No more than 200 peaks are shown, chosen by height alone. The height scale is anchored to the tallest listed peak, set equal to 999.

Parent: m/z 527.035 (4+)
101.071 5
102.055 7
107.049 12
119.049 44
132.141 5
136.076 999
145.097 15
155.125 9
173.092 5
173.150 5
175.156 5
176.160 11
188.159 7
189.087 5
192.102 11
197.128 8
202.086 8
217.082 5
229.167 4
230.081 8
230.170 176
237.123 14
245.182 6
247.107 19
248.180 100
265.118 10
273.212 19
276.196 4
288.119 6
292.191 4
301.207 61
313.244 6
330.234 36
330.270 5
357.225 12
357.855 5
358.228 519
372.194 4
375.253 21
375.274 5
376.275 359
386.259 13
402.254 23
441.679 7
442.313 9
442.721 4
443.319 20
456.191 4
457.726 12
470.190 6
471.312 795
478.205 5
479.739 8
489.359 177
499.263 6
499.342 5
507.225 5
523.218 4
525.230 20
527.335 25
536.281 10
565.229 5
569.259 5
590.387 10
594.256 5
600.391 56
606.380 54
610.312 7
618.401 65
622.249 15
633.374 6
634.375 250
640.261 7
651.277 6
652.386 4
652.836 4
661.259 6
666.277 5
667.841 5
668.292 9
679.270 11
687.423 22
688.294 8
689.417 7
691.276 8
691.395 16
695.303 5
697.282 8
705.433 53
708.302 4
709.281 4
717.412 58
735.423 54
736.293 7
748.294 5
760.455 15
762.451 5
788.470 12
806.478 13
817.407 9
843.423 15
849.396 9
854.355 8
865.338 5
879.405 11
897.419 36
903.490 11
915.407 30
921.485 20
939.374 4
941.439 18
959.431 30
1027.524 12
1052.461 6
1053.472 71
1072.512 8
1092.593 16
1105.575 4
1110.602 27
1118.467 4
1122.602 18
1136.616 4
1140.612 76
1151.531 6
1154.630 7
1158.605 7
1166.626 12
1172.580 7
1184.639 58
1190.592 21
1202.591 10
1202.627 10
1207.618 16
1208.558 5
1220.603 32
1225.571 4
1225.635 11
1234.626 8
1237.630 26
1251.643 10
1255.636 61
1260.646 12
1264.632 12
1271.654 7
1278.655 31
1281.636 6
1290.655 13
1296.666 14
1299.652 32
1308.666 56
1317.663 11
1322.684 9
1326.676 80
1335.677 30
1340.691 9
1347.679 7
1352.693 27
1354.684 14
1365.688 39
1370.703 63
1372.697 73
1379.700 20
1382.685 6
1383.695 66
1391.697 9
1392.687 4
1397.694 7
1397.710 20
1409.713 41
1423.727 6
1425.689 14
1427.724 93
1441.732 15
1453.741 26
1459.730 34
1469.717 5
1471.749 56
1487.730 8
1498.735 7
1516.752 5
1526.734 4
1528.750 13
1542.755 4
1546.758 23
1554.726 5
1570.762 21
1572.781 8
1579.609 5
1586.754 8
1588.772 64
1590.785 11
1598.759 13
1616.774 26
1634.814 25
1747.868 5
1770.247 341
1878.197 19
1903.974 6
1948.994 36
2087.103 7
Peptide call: (+229.16)-AGIYTADLINTSEIK(+229.16) + a calcium ion in place of two protons (+37.947 Da) (site open) (confidence 90%)
Observed mass: 2104.111 Da
Assigned peaks:
| m/z | ion |
|---|---|
| 102.055 | Imm-E |
| 136.076 | Imm-Y |
| 145.097 | int TA-CO |
| 173.092 | int TA |
| 189.087 | int TS |
| 217.082 | int SE |
| 230.170 | whole tag |
| 237.123 | int YT-CO |
| 245.182 | y2++ |
| 247.107 | int YT-H2O |
| 265.118 | int YT |
| 273.212 | a1 |
| 301.207 | b1 |
| 330.234 | a2 |
| 358.228 | b2 |
| 376.275 | y1 |
| 443.319 | a3 |
| 471.312 | b3 |
| 489.359 | y2 |
| 600.391 | y3-H2O |
| 606.380 | a4 |
| 618.401 | y3 |
| 634.375 | b4 |
| 687.423 | y4-H2O |
| 705.433 | y4 |
| 717.412 | b5-H2O |
| 735.423 | b5 |
| 788.470 | y5-H2O |
| 806.478 | y5 |
| 903.490 | y6-NH3 |
| 959.431 | b7 |
| 1072.512 | b8 |
| 1271.654 | a10 |
| 1281.636 | b10-H2O |
| 1299.652 | b10 |
| 1352.693 | y10-H2O |
| 1370.703 | y10 |
| 1382.685 | b11-H2O |
| 1453.741 | y11-H2O |
| 1459.730 | a12 |
| 1469.717 | b12-H2O |
| 1471.749 | y11 |
| 1487.730 | b12 |
| 1588.772 | a13 |
| 1598.759 | b13-H2O |
| 1616.774 | b13 |
| 1634.814 | y12 |

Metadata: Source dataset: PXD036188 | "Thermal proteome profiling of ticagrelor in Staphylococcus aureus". Species sampled: Staphylococcus aureus. The protease used was trypsin. The instrument was Q Exactive.